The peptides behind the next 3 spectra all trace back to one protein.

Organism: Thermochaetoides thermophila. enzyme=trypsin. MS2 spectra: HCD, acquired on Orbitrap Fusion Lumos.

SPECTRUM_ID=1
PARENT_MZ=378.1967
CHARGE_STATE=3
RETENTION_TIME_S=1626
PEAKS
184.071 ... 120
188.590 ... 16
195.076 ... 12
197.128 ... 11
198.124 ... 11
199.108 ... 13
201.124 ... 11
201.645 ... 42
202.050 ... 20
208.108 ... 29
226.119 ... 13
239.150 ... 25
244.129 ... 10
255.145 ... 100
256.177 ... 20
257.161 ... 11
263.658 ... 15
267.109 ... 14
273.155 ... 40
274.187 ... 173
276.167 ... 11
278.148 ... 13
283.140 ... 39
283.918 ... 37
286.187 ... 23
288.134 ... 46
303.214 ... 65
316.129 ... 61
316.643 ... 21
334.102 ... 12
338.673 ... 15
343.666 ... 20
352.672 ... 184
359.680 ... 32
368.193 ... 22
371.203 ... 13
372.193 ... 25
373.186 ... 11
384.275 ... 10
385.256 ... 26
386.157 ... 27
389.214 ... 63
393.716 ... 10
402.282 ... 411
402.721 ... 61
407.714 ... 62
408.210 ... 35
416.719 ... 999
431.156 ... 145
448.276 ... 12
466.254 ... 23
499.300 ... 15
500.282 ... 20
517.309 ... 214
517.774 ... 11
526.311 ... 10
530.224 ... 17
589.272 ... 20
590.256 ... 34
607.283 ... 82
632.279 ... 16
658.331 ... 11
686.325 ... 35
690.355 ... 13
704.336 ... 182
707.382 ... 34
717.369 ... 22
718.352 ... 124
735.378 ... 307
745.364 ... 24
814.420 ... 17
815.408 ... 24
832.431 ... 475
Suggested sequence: GSGVPW[Dioxidation]DVRK
Confidence: 90%
Annotated peaks:
- 303.214: y2
- 402.282: y3
- 201.645: y3^2
- 517.309: y4
- 735.378: y5
- 368.193: y5^2
- 832.431: y6
- 416.719: y6^2
- 466.254: y7^2
- 286.187: y2-NH3
- 385.256: y3-NH3
- 499.300: y4-H2O
- 500.282: y4-NH3
- 717.369: y5-H2O
- 718.352: y5-NH3
- 359.680: y5-NH3^2
- 814.420: y6-H2O
- 815.408: y6-NH3
- 407.714: y6-H2O^2
- 408.210: y6-NH3^2
- 184.071: b3-H2O
- 283.140: b4-H2O
- 372.193: precursor-H2O^3
- 197.128: internal-VP
- 226.119: internal-SGV-H2O
- 244.129: internal-SGV
- 256.177: internal-VR
- 288.134: internal-PW[Dioxidation]-CO
- 316.129: internal-PW[Dioxidation]
- 334.102: internal-W[Dioxidation]D
- 371.203: internal-DVR
- 431.156: internal-PW[Dioxidation]D
- 530.224: internal-VPW[Dioxidation]D
- 589.272: internal-W[Dioxidation]DVR
- 686.325: internal-PW[Dioxidation]DVR

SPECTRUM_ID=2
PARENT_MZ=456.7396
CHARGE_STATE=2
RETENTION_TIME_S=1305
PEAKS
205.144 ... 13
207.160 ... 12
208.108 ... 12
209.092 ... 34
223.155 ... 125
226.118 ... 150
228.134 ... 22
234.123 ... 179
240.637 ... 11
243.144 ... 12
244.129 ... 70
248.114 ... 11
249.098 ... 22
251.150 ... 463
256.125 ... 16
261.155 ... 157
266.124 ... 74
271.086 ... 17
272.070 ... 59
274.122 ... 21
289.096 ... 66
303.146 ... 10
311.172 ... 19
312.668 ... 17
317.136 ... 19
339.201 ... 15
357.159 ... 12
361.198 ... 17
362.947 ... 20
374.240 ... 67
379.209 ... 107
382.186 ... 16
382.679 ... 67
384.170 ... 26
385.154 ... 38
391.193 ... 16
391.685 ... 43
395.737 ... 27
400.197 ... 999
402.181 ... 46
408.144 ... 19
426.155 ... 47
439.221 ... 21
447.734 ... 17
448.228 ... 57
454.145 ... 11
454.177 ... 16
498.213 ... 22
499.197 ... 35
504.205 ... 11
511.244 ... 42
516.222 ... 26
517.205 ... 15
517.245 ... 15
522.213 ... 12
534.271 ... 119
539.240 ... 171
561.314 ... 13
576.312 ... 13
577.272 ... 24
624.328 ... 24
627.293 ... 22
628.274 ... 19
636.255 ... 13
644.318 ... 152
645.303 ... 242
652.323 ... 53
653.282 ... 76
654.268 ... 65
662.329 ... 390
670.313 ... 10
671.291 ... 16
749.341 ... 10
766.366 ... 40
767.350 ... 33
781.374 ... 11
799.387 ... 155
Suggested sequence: IHQC[Carbamidomethyl]LNK
Confidence: 99%
Annotated peaks:
- 261.155: y2
- 374.240: y3
- 534.271: y4
- 662.329: y5
- 799.387: y6
- 400.197: y6^2
- 251.150: b2
- 379.209: b3
- 539.240: b4
- 652.323: b5
- 766.366: b6
- 243.144: y2-H2O
- 244.129: y2-NH3
- 517.245: y4-NH3
- 645.303: y5-NH3
- 391.685: y6-NH3^2
- 361.198: b3-H2O
- 522.213: b4-NH3
- 749.341: b6-NH3
- 223.155: a2
- 511.244: a4
- 624.328: a5
- 447.734: precursor-H2O^2
- 448.228: precursor-NH3^2
- 228.134: internal-LN
- 266.124: internal-HQ
- 274.122: internal-C[Carbamidomethyl]L
- 289.096: internal-QC[Carbamidomethyl]
- 402.181: internal-QC[Carbamidomethyl]L
- 426.155: internal-HQC[Carbamidomethyl]
- 516.222: internal-QC[Carbamidomethyl]LN

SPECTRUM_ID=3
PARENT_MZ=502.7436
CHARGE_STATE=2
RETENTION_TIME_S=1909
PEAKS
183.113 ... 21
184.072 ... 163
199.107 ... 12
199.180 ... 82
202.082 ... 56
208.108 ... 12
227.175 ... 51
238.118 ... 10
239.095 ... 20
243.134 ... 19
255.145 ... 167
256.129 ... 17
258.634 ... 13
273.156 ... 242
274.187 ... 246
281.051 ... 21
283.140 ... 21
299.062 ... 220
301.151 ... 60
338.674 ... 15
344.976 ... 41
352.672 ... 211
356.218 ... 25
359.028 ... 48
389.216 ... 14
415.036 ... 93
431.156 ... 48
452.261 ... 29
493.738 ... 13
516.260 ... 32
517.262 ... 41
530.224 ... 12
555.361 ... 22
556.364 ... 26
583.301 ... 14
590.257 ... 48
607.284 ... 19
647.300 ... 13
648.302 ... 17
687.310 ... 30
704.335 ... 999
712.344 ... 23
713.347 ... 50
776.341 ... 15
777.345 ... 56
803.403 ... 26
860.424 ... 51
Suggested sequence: GSGVPW[Dioxidation]DVR
Confidence: 90%
Annotated peaks:
- 274.187: y2
- 389.216: y3
- 607.284: y4
- 704.335: y5
- 352.672: y5^2
- 803.403: y6
- 860.424: y7
- 202.082: b3
- 301.151: b4
- 590.257: y4-NH3
- 687.310: y5-NH3
- 184.072: b3-H2O
- 283.140: b4-H2O
- 273.156: a4
- 493.738: precursor-H2O^2
- 431.156: internal-PW[Dioxidation]D
- 530.224: internal-VPW[Dioxidation]D

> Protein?
NADH-ubiquinone oxidoreductase 49 kDa subunit-like protein (CTHT_0057080, G0SCG0, Chaetomium thermophilum).

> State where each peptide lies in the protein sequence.
GSGVPWDVR (338-346), GSGVPWDVRK (338-347), IHQCLNK (387-393).

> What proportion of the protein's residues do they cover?
The coverage comes to 17 of 506 residues, or 3%.